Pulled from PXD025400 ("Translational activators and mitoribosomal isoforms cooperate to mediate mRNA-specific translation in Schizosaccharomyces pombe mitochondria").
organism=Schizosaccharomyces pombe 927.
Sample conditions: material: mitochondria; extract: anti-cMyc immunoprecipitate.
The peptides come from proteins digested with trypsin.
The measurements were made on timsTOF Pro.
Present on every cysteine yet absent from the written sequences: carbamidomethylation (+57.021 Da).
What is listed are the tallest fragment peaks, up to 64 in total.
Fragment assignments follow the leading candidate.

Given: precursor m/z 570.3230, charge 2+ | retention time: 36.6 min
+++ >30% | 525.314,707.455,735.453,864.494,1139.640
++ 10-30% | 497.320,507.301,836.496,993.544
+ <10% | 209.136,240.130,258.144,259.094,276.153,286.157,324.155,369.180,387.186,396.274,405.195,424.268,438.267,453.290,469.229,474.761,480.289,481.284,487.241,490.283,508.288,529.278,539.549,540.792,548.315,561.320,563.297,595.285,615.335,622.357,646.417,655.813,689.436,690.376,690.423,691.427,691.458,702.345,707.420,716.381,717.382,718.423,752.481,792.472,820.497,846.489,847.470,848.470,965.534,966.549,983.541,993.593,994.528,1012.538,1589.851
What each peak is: y2-H2O = 258.144 | internal EE = 259.094 | y2 = 276.153 | y3-H2O = 387.186 | a4 = 396.274 | y3 = 405.195 | b4 = 424.268 | internal PIEE = 469.229 | a5 = 497.320 | b5-H2O = 507.301 | b5-NH3 = 508.288 | b5 = 525.314 | p-H2O 2+ = 561.320 | y5 = 615.335 | a7 = 707.455 | y6 = 716.381 | b7-NH3 = 718.423 | b7 = 735.453 | a8 = 836.496 | b8-H2O = 846.489 | b8-NH3 = 847.470 | b8 = 864.494 | y9-H2O = 965.534 | y9 = 983.541 | b9 = 993.544 | p = 1139.640
Best hit: RPGLTPIEEK
Estimated confidence: 99%
Calculated monoisotopic mass: 1138.6346 Da
Error: -2.8 ppm
Intensity explained: 79%
Backbone bonds with an ion: 6 of 9
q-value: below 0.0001
Taxon: Schizosaccharomyces pombe
Neutral mass: 1138.631 Da
Residues the ladder does not order: P2-L4, P6-I7